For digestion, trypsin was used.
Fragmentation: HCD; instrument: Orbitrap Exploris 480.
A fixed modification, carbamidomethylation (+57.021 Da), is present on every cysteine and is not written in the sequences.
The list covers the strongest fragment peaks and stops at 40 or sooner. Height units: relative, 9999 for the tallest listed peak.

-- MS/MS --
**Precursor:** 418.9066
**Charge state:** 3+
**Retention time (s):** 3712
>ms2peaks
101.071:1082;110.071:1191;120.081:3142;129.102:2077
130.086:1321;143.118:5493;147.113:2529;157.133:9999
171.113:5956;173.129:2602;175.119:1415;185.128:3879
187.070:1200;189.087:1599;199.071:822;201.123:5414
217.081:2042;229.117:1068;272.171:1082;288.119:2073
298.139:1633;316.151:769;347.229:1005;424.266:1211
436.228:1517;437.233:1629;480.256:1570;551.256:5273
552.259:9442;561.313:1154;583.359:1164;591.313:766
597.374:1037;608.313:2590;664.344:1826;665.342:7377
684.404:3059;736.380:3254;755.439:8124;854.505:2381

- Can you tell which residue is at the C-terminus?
  Lysine (K).

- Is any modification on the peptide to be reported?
  No reportable modification.

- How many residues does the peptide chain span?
  12 amino acid residues.

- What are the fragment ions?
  {"147.113": "y(1) +K", "347.229": "y(3) +SI", "597.374": "y(5) +HL", "684.404": "y(6) +S", "755.439": "y(7) +A", "854.505": "y(8) +V", "185.128": "b(2) +LA", "129.102": "y(1)-H2O", "130.086": "y(1)-NH3", "157.133": "a(2)", "288.119": "ADT internal", "298.139": "DTV-H2O internal", "316.151": "DTV internal", "110.071": "imm(H)"}

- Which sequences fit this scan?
  LADTVASHLSIK (confident)